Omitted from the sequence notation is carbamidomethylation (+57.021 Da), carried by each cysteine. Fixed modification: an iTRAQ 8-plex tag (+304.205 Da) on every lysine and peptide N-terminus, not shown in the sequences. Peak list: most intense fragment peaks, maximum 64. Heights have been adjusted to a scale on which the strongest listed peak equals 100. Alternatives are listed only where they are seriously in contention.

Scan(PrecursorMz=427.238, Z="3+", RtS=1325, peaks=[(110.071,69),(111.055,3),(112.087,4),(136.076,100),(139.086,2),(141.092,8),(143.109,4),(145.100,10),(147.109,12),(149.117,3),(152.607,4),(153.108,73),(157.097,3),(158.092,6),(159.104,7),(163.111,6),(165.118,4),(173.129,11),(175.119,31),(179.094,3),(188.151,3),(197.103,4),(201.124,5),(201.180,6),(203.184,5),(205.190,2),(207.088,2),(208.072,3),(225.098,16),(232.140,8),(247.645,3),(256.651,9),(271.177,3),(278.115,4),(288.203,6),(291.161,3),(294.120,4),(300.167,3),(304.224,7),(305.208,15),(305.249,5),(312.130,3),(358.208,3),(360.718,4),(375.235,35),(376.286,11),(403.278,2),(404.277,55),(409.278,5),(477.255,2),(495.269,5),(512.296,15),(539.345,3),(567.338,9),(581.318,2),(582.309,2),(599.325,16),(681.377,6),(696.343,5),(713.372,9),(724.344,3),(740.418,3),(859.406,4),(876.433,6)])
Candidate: VYNSHSLR, 0.99
Mods: only the fixed ones | Formula: C49[13C]7H90N17[15N]O16 | Monoisotopic mass: 1278.6987 Da | Matched intensity: 68% | Cleavages seen: 7 of 7 | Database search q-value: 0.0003
Annotated peaks: {"imm Y": 136.076, "imm H": 110.071, "b1": 404.277, "y3": 375.235, "y1": 175.119, "internal SH": 225.098, "y5": 599.325, "y4": 512.296, "a1": 376.286, "internal SL-28": 173.129, "y6": 713.372, "b2": 567.338, "y4(2+)": 256.651, "y7": 876.433, "y2": 288.203, "y1-17": 158.092, "y6-17": 696.343, "y4-17": 495.269, "internal SL": 201.124, "imm R-17": 112.087, "internal YN": 278.115, "internal SHS-18": 294.120, "internal SH-28": 197.103, "y7-17": 859.406, "internal SHS": 312.130, "a2": 539.345, "y4-18(2+)": 247.645, "y5(2+)": 300.167, "y3-17": 358.208, "y5-18(2+)": 291.161, "y2-17": 271.177, "y5-18": 581.318, "internal SH-18": 207.088}

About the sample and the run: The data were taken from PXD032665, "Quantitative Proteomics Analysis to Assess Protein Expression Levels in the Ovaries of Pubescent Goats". Taxonomy: Capra hircus. Recorded for this sample: strain: Anhui white goat; material: ovary; itraq mix: prepubertal and pubertal ovaries. Digestion was done with trypsin. Which instrument? Q Exactive HF.